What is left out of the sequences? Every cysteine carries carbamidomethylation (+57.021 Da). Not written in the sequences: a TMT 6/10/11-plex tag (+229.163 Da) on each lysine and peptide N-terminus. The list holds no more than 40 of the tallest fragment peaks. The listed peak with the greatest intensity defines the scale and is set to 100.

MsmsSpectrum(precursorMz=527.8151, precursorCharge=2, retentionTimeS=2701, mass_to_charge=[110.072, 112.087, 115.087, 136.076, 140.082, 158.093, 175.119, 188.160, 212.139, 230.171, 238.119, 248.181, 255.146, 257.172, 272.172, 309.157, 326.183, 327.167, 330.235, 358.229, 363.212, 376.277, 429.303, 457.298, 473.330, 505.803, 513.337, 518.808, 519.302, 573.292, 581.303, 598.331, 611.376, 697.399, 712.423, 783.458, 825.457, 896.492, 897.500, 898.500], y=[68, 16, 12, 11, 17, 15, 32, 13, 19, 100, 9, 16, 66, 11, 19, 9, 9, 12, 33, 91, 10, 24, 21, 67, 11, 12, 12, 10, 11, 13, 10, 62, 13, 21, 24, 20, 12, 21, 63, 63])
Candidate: QVPGTAPR
Estimated probability: 0.99
Also possible: n/a
Mods: only the fixed ones
Calculated monoisotopic mass: 1053.6134 Da
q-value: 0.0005
Precursor neutral mass: 1053.616 Da
Order taken from the database: P3-G4
Interpreted peaks: 112.087 immonium R-NH3; 158.093 y1-NH3; 175.119 y1; 230.171 whole tag; 255.146 y2-NH3; 272.172 y2; 326.183 y3-NH3; 327.167 int PGTA; 330.235 a1; 358.229 b1; 429.303 a2; 457.298 b2; 518.808 prec-H2O(2+); 519.302 prec-NH3(2+); 581.303 y6-NH3; 598.331 y6; 611.376 b4; 697.399 y7; 712.423 b5; 783.458 b6

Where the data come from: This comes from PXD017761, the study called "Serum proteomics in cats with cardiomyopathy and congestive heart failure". The biological source of the sample is Felis catus. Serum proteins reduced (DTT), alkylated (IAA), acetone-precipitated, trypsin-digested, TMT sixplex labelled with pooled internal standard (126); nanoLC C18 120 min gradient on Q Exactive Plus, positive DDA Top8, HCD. Sample details: material: serum. The protein sample was treated with trypsin for digestion.